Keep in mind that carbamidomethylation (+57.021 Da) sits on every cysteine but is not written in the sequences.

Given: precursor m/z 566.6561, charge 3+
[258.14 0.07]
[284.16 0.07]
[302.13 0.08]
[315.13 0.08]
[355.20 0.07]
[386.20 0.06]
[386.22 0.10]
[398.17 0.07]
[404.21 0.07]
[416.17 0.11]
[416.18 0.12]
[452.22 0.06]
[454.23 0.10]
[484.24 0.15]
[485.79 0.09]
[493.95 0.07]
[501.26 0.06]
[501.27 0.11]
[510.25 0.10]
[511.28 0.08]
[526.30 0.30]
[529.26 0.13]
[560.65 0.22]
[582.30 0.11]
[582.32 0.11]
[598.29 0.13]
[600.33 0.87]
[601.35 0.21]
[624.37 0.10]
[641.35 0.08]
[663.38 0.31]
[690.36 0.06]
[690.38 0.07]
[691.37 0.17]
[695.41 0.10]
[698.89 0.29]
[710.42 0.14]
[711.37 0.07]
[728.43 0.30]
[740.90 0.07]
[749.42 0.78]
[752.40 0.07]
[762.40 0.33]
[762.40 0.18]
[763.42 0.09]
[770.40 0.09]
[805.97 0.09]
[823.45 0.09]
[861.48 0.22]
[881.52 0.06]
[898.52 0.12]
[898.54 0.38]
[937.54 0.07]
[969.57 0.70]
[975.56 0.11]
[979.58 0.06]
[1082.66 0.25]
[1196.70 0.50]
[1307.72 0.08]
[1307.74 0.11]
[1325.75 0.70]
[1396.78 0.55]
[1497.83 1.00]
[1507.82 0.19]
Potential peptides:
1) SLTAENIAGIKPVEQK - 0.99
Mods: none
Calculated monoisotopic mass: 1696.9359 Da
Matched intensity: 67%
Bonds covered: 11 of 15
Order not shown by the fragments: G9-I10, P12-V13, E14-K16
Identified fragments: 404.21 -> y3, 600.33 -> y5, 728.43 -> y6, 898.54 -> y8, 969.57 -> y9, 1082.66 -> y10, 1196.70 -> y11, 1325.75 -> y12, 663.38 -> y12²⁺, 1396.78 -> y13, 698.89 -> y13²⁺, 1497.83 -> y14, 749.42 -> y14²⁺, 805.97 -> y15²⁺, 258.14 -> y2-NH3, 582.32 -> y5-H2O, 710.42 -> y6-H2O, 881.52 -> y8-NH3, 1307.72 -> y12-H2O, 690.38 -> y13-NH3²⁺, 740.90 -> y14-NH3²⁺, 284.16 -> b3-H2O, 355.20 -> b4-H2O, 484.24 -> b5-H2O, 598.29 -> b6-H2O, 711.37 -> b7-H2O, 560.65 -> parent-H2O³⁺, 416.18 -> int(TAEN), 454.23 -> int(PVEQ)

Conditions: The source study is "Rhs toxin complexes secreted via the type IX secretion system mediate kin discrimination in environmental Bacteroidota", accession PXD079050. Sample from Chryseobacterium nematophagum. The sample: material: culture supernatant (secreted proteins); genotype: wild type; time: overnight culture; extract: TCA precipitation. The digestion used trypsin. The instrument in this experiment was timsTOF HT.